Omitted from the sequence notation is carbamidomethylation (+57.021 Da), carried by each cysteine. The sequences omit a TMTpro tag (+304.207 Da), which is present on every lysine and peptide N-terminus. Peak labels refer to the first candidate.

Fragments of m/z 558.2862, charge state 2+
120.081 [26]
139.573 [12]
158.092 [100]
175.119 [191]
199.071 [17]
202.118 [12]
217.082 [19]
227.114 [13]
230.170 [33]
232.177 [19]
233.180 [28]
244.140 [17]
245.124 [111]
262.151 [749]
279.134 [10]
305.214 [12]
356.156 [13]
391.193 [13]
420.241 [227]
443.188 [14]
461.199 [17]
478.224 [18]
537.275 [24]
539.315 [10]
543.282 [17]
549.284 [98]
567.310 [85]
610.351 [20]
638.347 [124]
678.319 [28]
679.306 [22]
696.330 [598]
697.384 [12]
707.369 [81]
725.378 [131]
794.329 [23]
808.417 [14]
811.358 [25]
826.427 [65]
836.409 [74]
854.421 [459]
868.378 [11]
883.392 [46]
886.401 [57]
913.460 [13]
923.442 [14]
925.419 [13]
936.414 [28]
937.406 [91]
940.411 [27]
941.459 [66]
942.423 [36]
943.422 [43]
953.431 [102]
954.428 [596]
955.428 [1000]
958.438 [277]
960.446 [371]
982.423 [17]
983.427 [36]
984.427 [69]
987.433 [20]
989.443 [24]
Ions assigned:
F immonium	120.08
y1-NH3+	158.09
y1+	175.12
internal SE-H2O	199.07
internal SE	217.08
y2-H2O+	244.14
y2-NH3+	245.12
y2+	262.15
whole tag	305.21
y3+	391.19
b1+	420.24
y4-NH3+	461.20
y4+	478.22
a2+	539.32
p-H2O++	549.28
b2+	567.31
a3+	610.35
b3+	638.35
y6-H2O+	678.32
y6-NH3+	679.31
y6+	696.33
a4+	697.38
b4-H2O+	707.37
b4+	725.38
a5+	826.43
b5-H2O+	836.41
b5+	854.42
a6+	913.46
b6-H2O+	923.44
b6+	941.46
Putative IDs:
#1 DFASESR, 0.99
Explained intensity: 52%; Backbone bonds with an ion: 6 of 6; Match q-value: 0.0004; From protein: Heat shock protein 75 kDa, mitochondrial (Trap1, Q9CQN1); Location: 265-271; Taxon: Mus musculus; Order taken from the database: none

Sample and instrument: Species: Mus musculus. Sample conditions: extract: streptavidin-enriched biotinylated proteins; fraction: fraction 2. The digesting enzyme was trypsin. Spectra were acquired by HCD fragmentation.